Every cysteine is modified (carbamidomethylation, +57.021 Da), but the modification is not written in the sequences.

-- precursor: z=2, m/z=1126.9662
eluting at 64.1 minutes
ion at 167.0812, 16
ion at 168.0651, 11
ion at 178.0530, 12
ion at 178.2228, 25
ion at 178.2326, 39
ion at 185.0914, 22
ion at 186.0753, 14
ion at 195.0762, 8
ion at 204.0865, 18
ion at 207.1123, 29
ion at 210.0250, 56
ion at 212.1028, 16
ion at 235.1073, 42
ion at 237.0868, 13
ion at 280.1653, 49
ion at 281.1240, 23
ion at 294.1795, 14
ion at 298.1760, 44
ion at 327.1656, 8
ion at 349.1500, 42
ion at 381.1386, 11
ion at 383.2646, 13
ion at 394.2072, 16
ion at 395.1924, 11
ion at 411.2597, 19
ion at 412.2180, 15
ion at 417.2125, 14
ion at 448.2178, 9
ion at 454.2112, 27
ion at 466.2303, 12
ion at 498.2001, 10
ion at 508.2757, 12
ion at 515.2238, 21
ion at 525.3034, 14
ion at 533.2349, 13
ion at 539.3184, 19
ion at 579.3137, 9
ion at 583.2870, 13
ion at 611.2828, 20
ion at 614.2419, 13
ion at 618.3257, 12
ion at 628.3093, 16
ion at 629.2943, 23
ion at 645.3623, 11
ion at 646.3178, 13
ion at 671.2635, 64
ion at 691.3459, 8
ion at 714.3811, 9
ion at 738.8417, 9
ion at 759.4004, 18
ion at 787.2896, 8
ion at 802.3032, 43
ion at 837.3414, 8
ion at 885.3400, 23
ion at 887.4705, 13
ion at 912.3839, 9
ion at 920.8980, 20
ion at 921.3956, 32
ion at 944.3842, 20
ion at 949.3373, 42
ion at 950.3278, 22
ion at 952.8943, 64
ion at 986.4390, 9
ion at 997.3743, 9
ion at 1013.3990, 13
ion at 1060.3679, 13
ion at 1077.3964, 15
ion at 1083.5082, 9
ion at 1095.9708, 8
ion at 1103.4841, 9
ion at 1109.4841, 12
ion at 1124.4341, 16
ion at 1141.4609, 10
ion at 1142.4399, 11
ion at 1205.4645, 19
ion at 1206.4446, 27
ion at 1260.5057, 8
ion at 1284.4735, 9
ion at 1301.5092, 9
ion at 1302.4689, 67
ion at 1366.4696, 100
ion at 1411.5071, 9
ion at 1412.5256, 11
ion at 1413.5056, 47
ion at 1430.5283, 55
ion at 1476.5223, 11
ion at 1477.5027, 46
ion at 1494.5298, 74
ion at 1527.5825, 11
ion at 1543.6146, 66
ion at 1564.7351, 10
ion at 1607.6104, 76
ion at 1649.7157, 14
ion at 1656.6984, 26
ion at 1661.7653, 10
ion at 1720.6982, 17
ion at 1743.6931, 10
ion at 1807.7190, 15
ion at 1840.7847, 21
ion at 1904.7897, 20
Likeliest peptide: YANPSLLQCQ[Deamidated]QM[Oxidation]MGCCFK, 95%
PTMs: deamidation on Q10 and oxidation on M12; Calculated monoisotopic mass: 2251.9193 Da; Mass error: -0.6 ppm; Share of listed intensity explained: 66%; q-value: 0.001; Residues whose order the peaks leave open: Y1-A2, F17-K18
Fragment annotation: 294.1795 (y2); 454.2112 (y3); 614.2419 (y4); 671.2635 (y5); 802.3032 (y6); 949.3373 (y7); 1077.3964 (y8); 1206.4446 (y9); 1366.4696 (y10); 1494.5298 (y11); 1607.6104 (y12); 1720.6982 (y13); 1807.7190 (y14); 1904.7897 (y15); 952.8943 (y15++); 235.1073 (b2); 349.1500 (b3); 533.2349 (b5); 646.3178 (b6); 759.4004 (b7); 885.3400 (y7-CH4SO); 1013.3990 (y8-CH4SO); 1060.3679 (y8-NH3); 1142.4399 (y9-CH4SO); 1302.4689 (y10-CH4SO); 1430.5283 (y11-CH4SO); 1477.5027 (y11-NH3); 1543.6146 (y12-CH4SO); 1656.6984 (y13-CH4SO); 1840.7847 (y15-CH4SO); 920.8980 (y15-CH4SO++); 944.3842 (y15-NH3++); 515.2238 (b5-H2O); 628.3093 (b6-H2O); 629.2943 (b6-NH3); 207.1123 (a2); 618.3257 (a6); 167.0812 (internal PS-H2O); 185.0914 (internal PS); 212.1028 (internal NP); 280.1653 (internal PSL-H2O); 298.1760 (internal PSL); 411.2597 (internal PSLL); 412.2180 (internal NPSL); 539.3184 (internal PSLLQ); 921.3956 (y15-CH4SO++ iso1)

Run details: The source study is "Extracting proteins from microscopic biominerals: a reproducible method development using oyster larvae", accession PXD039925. Source organism: Magallana hongkongensis. Conditions of this sample: material: larval shell; time: larva. Enzyme used for proteolysis: trypsin. Run on Orbitrap Fusion Lumos, fragmented with HCD.